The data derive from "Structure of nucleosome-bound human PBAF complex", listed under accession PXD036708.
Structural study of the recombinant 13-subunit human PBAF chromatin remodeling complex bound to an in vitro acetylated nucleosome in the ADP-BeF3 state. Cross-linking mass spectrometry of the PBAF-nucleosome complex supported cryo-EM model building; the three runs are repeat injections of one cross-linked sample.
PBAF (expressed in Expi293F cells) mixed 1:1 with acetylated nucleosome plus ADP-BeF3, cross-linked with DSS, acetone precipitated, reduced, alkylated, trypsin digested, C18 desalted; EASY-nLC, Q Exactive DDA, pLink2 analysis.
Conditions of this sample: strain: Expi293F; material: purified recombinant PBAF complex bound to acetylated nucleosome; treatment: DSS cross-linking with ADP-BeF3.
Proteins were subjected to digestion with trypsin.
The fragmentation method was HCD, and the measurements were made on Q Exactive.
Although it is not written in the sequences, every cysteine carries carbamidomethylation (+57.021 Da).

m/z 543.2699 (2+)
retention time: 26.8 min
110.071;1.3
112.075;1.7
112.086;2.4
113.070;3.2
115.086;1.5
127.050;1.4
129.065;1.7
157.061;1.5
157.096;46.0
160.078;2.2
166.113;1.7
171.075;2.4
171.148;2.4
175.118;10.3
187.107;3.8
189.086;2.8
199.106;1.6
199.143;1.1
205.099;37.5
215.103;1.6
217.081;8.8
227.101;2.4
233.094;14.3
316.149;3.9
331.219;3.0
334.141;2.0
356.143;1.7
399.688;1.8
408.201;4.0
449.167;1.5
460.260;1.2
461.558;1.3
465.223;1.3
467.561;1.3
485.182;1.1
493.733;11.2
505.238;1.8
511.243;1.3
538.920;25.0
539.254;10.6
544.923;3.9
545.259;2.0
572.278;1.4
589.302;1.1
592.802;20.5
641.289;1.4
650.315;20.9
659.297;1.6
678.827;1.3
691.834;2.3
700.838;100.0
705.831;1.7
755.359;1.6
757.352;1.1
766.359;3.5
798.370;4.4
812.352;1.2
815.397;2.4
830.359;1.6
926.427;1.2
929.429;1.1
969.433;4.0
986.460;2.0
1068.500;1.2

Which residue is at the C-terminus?
R, arginine.

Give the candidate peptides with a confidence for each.
VGNPEEERR
Confidence in the match: very strong
Next best: n/a

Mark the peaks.
175.12 = y1, 331.22 = y2, 460.26 = y3, 589.30 = y4, 815.40 = y6, 408.20 = y6^2, 465.22 = y7^2, 986.46 = y8, 493.73 = y8^2, 157.10 = b2, 572.28 = y4-NH3, 798.37 = y6-NH3, 399.69 = y6-NH3^2, 969.43 = y8-NH3, 356.14 = int. PEE, 485.18 = int. PEEE, 641.29 = int. PEEER, 112.09 = immonium R-NH3

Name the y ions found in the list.
y1, y2, y3, y4, y6, y7 and y8.

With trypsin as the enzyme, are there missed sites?
Yes, 1; the enzyme did not cut after R8.

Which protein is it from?
SWI/SNF-related matrix-associated actin-dependent regulator of chromatin subfamily D member 1 (SMARCD1, Q96GM5), residues 470 to 478.